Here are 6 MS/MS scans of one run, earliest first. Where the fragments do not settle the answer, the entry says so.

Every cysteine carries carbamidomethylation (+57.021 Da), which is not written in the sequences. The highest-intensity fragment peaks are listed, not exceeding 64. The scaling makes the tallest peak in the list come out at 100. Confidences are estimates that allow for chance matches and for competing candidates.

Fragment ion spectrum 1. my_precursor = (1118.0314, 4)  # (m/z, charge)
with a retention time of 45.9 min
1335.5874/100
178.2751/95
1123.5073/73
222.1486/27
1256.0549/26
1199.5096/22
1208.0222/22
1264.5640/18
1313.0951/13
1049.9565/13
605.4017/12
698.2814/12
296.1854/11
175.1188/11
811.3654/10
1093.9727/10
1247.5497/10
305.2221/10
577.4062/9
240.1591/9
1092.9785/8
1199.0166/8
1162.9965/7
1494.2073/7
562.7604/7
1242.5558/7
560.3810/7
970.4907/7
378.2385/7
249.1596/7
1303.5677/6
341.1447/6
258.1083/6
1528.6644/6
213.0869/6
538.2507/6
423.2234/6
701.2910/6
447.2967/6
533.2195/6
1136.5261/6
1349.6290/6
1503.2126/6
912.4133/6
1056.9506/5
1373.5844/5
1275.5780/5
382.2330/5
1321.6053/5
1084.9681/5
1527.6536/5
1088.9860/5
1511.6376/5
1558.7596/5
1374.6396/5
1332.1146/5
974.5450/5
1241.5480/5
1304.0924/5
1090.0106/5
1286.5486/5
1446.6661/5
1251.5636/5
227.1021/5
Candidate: not identified

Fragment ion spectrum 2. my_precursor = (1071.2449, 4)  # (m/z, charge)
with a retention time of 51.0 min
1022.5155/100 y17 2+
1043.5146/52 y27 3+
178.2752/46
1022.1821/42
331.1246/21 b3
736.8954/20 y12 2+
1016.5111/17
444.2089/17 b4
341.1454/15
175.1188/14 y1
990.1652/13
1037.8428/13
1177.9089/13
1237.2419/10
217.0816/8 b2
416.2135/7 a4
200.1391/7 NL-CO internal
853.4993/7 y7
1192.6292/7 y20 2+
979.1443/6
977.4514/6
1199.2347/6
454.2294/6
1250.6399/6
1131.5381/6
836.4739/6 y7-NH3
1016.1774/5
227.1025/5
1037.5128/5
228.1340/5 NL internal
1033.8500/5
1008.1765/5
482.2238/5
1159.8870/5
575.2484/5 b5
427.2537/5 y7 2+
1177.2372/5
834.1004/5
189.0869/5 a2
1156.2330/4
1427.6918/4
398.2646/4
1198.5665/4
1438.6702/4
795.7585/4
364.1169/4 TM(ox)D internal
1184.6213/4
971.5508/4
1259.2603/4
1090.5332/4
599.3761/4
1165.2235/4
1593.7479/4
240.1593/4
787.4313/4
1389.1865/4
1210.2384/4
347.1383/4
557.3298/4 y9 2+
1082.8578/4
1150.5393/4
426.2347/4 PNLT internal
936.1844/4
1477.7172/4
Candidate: SENLMDTTM(ox)DPPSSM(ox)NDALREVVEDETELFPPNLTRR, probability 0.75; or SENLM(ox)DTTM(ox)DPPSSMNDALREVVEDETELFPPNLTRR, probability 0.05; or SENLM(ox)DTTMDPPSSM(ox)NDALREVVEDETELFPPNLTRR, probability 0.05
Same sequence; the site is what is uncertain.

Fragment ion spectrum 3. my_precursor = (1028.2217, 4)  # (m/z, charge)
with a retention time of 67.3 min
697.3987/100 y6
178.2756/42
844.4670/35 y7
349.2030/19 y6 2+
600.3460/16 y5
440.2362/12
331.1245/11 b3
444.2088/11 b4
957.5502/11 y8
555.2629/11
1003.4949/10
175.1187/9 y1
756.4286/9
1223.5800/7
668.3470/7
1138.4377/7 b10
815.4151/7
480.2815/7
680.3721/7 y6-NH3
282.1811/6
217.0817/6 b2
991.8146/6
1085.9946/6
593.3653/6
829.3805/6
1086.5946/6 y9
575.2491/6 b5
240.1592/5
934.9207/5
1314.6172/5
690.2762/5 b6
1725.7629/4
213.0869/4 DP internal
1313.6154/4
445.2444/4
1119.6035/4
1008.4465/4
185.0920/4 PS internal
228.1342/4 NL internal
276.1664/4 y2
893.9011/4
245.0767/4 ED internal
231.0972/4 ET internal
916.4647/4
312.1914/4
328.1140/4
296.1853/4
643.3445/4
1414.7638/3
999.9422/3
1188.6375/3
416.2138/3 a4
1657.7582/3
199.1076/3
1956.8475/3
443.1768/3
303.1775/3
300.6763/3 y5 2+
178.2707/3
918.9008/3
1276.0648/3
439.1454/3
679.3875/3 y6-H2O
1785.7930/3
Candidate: SENLMDTTMDPPSSM(ox)NDALREVVEDETELFPPNLTR, probability 0.85; or SENLMDTTM(ox)DPPSSMNDALREVVEDETELFPPNLTR, probability 0.05
Same sequence; the site is what is uncertain.
Formula: C171H273N45O66S3 | Cleavages seen: 13 of 35

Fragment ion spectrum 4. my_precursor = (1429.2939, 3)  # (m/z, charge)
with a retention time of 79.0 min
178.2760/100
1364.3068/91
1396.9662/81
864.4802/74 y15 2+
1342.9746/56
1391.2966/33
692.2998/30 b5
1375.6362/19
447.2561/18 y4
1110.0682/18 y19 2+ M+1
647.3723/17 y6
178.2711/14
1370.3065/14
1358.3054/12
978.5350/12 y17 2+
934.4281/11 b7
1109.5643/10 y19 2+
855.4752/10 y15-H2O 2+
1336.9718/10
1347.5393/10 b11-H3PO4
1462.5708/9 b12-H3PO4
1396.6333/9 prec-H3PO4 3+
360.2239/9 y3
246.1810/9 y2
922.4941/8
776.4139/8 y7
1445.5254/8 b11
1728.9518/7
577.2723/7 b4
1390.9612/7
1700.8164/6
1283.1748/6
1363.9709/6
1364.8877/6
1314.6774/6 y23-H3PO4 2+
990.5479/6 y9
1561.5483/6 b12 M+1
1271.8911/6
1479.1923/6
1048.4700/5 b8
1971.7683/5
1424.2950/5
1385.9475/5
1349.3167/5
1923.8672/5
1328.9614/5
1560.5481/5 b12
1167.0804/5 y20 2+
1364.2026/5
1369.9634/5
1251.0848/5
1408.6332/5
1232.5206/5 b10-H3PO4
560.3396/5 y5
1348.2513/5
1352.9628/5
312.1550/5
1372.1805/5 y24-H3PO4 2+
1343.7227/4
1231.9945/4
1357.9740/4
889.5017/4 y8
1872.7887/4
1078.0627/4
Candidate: RQYEDLENS(ph)DDDLLS(ph)DM(ox)DIDPLREELTLESLSNVK, probability 0.99
Formula: C172H279N45O76P2S | Cleavages seen: 18 of 34

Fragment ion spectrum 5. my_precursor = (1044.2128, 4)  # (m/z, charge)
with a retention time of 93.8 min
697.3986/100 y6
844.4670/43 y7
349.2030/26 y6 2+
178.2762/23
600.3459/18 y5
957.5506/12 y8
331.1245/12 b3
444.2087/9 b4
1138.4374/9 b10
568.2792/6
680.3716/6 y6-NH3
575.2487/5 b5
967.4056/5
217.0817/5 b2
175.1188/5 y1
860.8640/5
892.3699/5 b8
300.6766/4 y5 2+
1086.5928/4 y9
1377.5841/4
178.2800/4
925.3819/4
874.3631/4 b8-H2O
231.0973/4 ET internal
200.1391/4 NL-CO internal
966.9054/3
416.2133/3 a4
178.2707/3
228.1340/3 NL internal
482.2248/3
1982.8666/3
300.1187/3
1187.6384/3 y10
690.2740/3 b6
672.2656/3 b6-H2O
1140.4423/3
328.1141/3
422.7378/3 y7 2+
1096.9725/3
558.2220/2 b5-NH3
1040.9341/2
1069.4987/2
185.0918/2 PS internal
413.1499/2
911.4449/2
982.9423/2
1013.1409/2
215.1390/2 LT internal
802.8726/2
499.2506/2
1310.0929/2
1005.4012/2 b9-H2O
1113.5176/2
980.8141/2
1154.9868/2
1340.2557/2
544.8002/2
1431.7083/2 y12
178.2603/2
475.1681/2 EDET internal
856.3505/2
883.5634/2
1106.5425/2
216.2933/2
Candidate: SENLMDTTMDPPSS(ph)MNDALREVVEDETELFPPNLTR, probability 0.45; or SENLMDTTMDPPS(ph)SMNDALREVVEDETELFPPNLTR, probability 0.45
Same sequence; the site is what is uncertain.

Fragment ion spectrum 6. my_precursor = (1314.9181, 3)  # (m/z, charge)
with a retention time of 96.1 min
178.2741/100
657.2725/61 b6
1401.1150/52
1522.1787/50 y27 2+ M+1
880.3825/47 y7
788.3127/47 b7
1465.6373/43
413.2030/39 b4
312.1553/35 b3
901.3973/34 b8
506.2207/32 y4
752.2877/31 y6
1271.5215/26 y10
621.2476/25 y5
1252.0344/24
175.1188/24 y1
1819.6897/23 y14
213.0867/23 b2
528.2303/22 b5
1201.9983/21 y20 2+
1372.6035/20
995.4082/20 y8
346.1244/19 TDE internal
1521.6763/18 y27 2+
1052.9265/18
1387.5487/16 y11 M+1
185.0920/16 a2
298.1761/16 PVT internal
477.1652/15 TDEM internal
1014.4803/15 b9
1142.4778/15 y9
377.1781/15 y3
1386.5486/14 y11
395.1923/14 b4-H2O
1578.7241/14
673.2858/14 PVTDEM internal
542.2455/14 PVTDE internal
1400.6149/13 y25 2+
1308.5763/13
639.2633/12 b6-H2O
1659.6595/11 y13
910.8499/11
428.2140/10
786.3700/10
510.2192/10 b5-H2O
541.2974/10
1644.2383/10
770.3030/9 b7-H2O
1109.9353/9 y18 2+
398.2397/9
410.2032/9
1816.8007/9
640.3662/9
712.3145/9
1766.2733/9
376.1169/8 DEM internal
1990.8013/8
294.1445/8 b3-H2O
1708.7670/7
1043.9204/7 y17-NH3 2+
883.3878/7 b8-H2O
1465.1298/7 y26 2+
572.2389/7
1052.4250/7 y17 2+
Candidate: DPVTDEMILEGGALVLADNGICCIDEFDKMDESDR, probability 0.99
Formula: C163H260N42O63S4 | Cleavages seen: 24 of 34

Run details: The sample was obtained from Saccharomyces cerevisiae. Conditions of this sample: run type: fraction series; material: purified MCM2-7 double hexamer-Sld3/Sld7 protein complex; treatment: BS3 crosslinking; dose: 5 mM BS3; extract: tryptic peptides, size exclusion enriched crosslinked peptides; fraction: SEC fraction 5. Peptides were generated by digestion with trypsin. Instrument for these spectra: Orbitrap Fusion Lumos.